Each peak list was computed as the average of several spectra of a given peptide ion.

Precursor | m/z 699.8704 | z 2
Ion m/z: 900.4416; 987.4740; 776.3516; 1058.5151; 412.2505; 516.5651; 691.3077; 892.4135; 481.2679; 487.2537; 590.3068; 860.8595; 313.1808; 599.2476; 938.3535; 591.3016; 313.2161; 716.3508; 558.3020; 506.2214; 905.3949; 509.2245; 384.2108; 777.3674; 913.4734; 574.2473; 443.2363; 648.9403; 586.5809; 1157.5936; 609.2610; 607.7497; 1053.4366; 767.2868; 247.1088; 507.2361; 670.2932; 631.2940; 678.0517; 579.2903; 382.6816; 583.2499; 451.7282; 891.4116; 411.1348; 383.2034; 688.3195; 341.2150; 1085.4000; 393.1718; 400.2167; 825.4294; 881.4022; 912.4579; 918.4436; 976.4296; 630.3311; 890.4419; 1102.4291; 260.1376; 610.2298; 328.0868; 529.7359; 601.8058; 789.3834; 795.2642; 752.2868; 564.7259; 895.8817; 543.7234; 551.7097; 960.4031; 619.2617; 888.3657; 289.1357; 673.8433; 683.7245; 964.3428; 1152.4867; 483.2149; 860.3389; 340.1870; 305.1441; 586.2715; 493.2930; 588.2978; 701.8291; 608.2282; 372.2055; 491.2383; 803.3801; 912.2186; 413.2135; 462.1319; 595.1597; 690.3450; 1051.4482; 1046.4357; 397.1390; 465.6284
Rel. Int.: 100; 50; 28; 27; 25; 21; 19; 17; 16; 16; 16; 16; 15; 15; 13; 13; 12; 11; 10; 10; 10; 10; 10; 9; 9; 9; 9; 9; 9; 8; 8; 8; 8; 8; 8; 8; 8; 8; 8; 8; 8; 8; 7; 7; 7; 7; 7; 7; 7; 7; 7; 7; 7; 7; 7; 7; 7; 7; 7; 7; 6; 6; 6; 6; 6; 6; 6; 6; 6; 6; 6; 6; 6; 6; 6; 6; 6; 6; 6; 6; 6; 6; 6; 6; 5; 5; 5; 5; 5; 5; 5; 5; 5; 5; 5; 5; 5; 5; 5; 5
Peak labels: y5 487.2537, y6 558.3020, y8 716.3508, y9 803.3801, y10 900.4416, y11 987.4740, y12 1058.5151, y13 1157.5936, y13++ 579.2903, b4 341.2150, b5 412.2505, b11 912.4579, y4-H2O 372.2055, b6-H2O 481.2679, a4 313.2161, int. AAVA 313.1808
Call: VAAVASPSSAAPSAGR - confident
Modifications: none
Molecular formula: C58H99N19O21
Theoretical neutral mass: 1397.7263 Da
Matched intensity: 33%
Bond coverage: 8 of 15
Residues the ladder does not order: V1-A3, S9-A10, P12-R16

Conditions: Taxonomy: Zea mays. Fragmentation method: CID.